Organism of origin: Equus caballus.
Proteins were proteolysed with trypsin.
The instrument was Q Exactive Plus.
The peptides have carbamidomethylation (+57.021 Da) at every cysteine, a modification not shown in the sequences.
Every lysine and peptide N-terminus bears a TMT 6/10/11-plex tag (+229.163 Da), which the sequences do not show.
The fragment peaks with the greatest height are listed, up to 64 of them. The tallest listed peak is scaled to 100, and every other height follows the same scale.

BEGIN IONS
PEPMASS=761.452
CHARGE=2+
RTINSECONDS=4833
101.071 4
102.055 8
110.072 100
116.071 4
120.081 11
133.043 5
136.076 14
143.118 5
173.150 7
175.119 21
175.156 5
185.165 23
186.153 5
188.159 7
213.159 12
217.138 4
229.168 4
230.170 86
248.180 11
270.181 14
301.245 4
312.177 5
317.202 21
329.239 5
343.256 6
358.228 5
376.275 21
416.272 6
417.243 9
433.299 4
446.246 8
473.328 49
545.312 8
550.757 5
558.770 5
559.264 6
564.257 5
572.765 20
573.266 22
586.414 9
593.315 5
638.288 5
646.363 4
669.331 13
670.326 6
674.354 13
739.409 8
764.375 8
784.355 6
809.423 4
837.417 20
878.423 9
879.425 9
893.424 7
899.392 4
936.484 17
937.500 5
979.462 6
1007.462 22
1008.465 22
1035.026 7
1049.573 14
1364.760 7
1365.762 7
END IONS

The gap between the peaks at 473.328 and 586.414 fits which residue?
Peak-to-peak difference 113.086; matches leucine or isoleucine (L/I), residue mass 113.084.

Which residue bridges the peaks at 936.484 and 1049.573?
The step is 113.089; leucine or isoleucine (L/I) has residue mass 113.084 and matches it.

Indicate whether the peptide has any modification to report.
No, none.

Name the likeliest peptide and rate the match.
1. SVEEYVLPK	very high, 99%

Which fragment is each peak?
m/z 102.055: immonium E
m/z 136.076: immonium Y
m/z 230.170: tag ion
m/z 317.202: b1
m/z 376.275: y1
m/z 416.272: b2
m/z 473.328: y2
m/z 545.312: b3
m/z 586.414: y3
m/z 646.363: a4
m/z 674.354: b4
m/z 809.423: a5
m/z 837.417: b5
m/z 936.484: b6
m/z 1049.573: b7

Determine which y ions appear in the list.
y1, y2 and y3.

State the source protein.
Alpha-2-macroglobulin like 1 (A2ML1, F6YA47), residues 211 to 219.

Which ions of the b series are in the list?
b1, b2, b3, b4, b5, b6 and b7.